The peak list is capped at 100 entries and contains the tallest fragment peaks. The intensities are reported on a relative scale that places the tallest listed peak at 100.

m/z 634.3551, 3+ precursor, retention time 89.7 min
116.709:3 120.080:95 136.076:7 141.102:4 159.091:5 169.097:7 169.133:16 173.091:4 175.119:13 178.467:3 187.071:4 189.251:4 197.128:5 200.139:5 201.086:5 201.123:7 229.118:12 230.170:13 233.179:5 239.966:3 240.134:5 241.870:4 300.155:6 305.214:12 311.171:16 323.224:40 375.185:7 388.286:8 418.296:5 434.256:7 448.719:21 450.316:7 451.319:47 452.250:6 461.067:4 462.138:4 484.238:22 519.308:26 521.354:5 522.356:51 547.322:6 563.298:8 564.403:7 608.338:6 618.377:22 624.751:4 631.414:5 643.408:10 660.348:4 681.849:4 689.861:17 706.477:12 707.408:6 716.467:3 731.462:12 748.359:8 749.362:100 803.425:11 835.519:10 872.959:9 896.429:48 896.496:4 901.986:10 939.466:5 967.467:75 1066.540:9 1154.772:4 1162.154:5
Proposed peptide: (tmtpro)-EQ(deam)ADFAVEALAK(tmtpro), firm
Mods: a TMTpro tag on the N-terminus, deamidation on Q2 and a TMTpro tag on K12; Theoretical neutral mass: 1900.0439 Da; Precursor neutral mass: 1900.043 Da; Residues the ladder does not order: A3-D4, A9-L10
Marked peaks: 451.32 -> y1 +K(tmtpro); 522.36 -> y2 +A; 706.48 -> y4 +AL; 835.52 -> y5 +E; 434.26 -> b1 +(tmtpro)-E; 563.30 -> b2 +Q(deam); 749.36 -> b4 +AD; 896.43 -> b5 +F; 967.47 -> b6 +A; 1066.54 -> b7 +V; 939.47 -> a6; 173.09 -> int(Q(deam)A-CO); 187.07 -> int(AD); 201.09 -> int(Q(deam)A); 201.12 -> int(VE-CO); 229.12 -> int(VE); 300.16 -> int(AVE); 120.08 -> imm F; 305.21 -> whole tag

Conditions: Sample: Homo sapiens. Digestion protease: trypsin. Spectra from Orbitrap Exploris 480, fragmentation method HCD.